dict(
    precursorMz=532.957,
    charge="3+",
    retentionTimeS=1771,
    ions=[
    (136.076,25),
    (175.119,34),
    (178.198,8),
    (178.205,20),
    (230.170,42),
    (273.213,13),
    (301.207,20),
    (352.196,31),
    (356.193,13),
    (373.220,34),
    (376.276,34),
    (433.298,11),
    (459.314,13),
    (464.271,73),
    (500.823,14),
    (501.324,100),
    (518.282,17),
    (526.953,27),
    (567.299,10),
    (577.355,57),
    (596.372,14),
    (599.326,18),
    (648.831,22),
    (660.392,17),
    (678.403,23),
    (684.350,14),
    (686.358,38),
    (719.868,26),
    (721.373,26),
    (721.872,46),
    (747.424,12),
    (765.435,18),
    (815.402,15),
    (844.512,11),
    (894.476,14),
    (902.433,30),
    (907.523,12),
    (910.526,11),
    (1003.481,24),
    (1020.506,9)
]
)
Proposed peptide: [TMT6plex]-AYLTSESSRPTR, probability 0.99
Organism: Mus musculus; Termini: one end was not made by the enzyme; Order taken from the database: S7-R9, P10-T11
Assigned peaks:
136.076: Imm-Y
175.119: y1
230.170: tag ion
273.213: a1
301.207: b1
352.196: y6^2
356.193: y3-NH3
373.220: y3
464.271: b2
526.953: precursor-H2O^3
567.299: y10^2
577.355: b3
599.326: y5-NH3
648.831: y11^2
660.392: b4-H2O
678.403: b4
686.358: y6-NH3
747.424: b5-H2O
765.435: b5
815.402: y7-NH3
894.476: b6
902.433: y8-NH3
1003.481: y9-NH3
1020.506: y9

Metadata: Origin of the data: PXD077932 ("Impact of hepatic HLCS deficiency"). organism=Mus musculus. Sample details: run type: fraction series; material: liver; genotype: Hlcs floxed; time: 24 h fasted; tmt mix: eGFP-injected control and iCre-injected Hlcs liver knockout; fraction: 14. Protease: trypsin. Instrument = Orbitrap Fusion Lumos; fragmentation = HCD.